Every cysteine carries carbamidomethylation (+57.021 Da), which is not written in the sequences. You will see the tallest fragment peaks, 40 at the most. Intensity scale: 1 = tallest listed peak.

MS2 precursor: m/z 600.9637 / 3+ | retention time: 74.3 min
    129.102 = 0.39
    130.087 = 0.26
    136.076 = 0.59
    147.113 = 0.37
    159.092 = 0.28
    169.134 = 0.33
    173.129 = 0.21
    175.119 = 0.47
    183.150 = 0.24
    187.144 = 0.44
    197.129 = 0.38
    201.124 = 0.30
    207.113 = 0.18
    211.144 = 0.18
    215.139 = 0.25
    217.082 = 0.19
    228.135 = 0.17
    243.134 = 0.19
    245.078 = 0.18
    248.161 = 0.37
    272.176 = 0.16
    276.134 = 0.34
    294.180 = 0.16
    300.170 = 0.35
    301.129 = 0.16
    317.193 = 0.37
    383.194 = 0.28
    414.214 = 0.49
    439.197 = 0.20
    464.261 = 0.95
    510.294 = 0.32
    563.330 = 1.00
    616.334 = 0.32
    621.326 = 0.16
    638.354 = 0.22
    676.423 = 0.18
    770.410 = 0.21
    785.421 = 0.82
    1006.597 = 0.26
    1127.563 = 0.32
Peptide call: IWNLENDMFQYVTK [90%]
Mods: none; Chemical formula: C83H121N19O24S; Precursor error: +7.8 ppm; Explained intensity: 38%; Bond coverage: 7 of 13; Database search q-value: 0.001; Neutral mass: 1799.869 Da
Marked peaks: 147.113 = y(1); 248.161 = y(2); 510.294 = y(4); 638.354 = y(5); 785.421 = y(6); 300.170 = b(2); 414.214 = b(3); 129.102 = y(1)-H2O; 130.087 = y(1)-NH3; 621.326 = y(5)-NH3; 272.176 = a(2); 439.197 = int FQY; 136.076 = imm(Y); 159.092 = imm(W)
Probably mixed in: LPIYEPGLDEIVFAAR (3+, m/z 601.66): 175.119 = y(1); 211.144 = b(2); 317.193 = y(3); 464.261 = y(4); 563.330 = y(5); 616.334 = b(5); 770.410 = b(7); 1127.563 = b(10)

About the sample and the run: Digested with trypsin. Fragmentation technique: HCD.